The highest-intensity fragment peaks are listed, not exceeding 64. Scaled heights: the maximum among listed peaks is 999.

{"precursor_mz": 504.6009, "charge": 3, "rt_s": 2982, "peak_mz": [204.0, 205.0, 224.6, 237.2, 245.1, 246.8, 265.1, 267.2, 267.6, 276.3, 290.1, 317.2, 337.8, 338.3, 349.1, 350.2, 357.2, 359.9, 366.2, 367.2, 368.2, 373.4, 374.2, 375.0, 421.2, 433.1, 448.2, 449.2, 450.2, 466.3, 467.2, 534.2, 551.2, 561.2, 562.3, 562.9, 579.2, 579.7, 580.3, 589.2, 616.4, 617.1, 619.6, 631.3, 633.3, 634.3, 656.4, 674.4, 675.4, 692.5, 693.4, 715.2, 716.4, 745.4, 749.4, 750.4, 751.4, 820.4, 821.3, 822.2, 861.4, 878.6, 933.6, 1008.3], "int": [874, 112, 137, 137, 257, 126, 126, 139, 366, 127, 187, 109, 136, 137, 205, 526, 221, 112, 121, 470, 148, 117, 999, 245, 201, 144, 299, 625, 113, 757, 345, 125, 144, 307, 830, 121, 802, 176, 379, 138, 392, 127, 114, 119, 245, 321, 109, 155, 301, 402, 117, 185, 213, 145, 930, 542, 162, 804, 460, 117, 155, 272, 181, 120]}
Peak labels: y4 374.2, y7 749.4, y2 204.0, y8 820.4, b5 579.2, b4 466.3, y7 13C 750.4, b3 367.2, y8 13C 821.3, y13 2+ or b6 692.5, y6 634.3, b4-H2O 448.2, b8 878.6, y4 13C 375.0, y4-NH3 357.2, b3-H2O 349.1, b5 2+ 290.1, y9 933.6, b6-H2O or b13-H2O 2+ 674.4, b3 13C 368.2, b7-H2O 2+ 373.4, y3 317.2
Putative peptide: QTHVILADEMGLGK (0.99)
Modified residues: none
Formula: C65H110N18O21S
Calculated monoisotopic mass: 1510.7814 Da
Precursor mass error: -0.3 ppm
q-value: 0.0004

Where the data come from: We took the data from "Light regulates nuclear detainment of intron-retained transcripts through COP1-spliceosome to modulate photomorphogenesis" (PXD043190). The material is from Arabidopsis thaliana. Sample details: genotype: DCS6 overexpression (YFP tag); treatment: immunoprecipitation bait DCS6 (YFP tag). Proteins were cut into peptides with trypsin. MS/MS on Orbitrap Fusion, fragmentation by HCD. MS2 resolution: low (0.5 m/z tolerance).